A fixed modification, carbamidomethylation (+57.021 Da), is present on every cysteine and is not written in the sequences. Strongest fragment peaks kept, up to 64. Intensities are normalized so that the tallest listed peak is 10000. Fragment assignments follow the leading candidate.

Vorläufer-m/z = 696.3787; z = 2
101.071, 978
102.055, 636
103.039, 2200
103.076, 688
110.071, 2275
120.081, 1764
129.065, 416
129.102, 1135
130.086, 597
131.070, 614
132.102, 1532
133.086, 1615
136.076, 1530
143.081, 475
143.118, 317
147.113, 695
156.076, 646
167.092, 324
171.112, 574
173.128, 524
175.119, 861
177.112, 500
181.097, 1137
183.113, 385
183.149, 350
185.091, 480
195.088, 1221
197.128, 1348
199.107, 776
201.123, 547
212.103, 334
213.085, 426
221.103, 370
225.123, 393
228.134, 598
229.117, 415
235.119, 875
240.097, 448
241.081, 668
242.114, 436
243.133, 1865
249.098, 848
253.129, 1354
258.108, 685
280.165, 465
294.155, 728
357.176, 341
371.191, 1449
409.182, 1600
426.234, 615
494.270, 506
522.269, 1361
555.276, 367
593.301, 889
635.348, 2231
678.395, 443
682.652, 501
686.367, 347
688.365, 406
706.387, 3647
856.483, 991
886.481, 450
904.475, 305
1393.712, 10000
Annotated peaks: y1 (132.102), y6 (686.367), b2 (195.088), b3 (294.155), b4 (409.182), b5 (522.269), b6 (635.348), b7 (706.387), b9 (904.475), y2-18 (243.133), y3-18 (371.191), b9-18 (886.481), a2 (167.092), a5 (494.270), a7 (678.395), internal VQE (357.176), internal PTVQ (426.234), internal PTVQE (555.276), immonium Q (101.071), immonium E (102.055), immonium H (110.071)
Proposed sequence: GHVDILAPTVQEL
P(correct): 0.99
Runners-up: none
Modifications: none
Molecular formula: C62H102N16O20
Calculated monoisotopic mass: 1390.7456 Da
Error: -2.0 ppm
Explained intensity: 36%
Cleavages seen: 8 of 12
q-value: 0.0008
Protein: ATP-dependent RNA helicase DDX1 (Ddx1, Q641Y8)
Residues: 703-715
Termini: one end was not made by the enzyme
Order taken from the database: G1-H2, P8-T9, V10-E12

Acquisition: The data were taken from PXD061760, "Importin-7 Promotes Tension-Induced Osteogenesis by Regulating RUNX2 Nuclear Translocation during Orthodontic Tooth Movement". Origin (species): Rattus norvegicus. The sample: material: bone marrow mesenchymal stem cells (lysate); pull-down: IgG control; extract: immunoprecipitate. The sample was digested using trypsin. These spectra were measured on Q Exactive. Fragment peaks have been charge-reduced to 1+ wherever their charge could be determined.